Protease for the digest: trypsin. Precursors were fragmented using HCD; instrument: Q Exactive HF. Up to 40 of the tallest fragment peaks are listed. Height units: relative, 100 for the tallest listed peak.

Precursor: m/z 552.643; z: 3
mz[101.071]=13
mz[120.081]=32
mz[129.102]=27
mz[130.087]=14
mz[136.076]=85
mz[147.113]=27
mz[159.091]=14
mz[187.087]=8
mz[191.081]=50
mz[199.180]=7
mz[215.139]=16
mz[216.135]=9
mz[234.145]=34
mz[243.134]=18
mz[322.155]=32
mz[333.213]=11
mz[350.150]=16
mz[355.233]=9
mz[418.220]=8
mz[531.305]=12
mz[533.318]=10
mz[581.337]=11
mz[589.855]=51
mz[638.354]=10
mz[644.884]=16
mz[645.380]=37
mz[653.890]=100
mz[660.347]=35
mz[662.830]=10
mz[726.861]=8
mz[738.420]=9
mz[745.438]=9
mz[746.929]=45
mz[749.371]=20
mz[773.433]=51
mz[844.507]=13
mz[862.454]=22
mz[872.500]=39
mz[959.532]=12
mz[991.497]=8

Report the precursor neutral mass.
By the relation M = (m/z − 1.00728) × 3, M is 1654.907 Da.

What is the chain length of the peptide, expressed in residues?
Length: 12 residues.

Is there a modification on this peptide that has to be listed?
No, none to report.

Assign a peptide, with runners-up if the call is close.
{"YWQIQLDRHRLK": "confident"}

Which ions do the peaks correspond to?
147.11 [y1]; 355.23 [y5^2]; 533.32 [y8^2]; 589.86 [y9^2]; 653.89 [y10^2]; 746.93 [y11^2]; 350.15 [b2]; 129.10 [y1-H2O]; 130.09 [y1-NH3]; 644.88 [y10-H2O^2]; 645.38 [y10-NH3^2]; 738.42 [y11-NH3^2]; 322.16 [a2]; 101.07 [immonium Q]; 136.08 [immonium Y]; 159.09 [immonium W]
Probably mixed in: RQDLFIVSK/2 at m/z 553.32, with 234.15 [y2]; 333.21 [y3]; 660.35 [b5]; 773.43 [b6]; 872.50 [b7]; 959.53 [b8]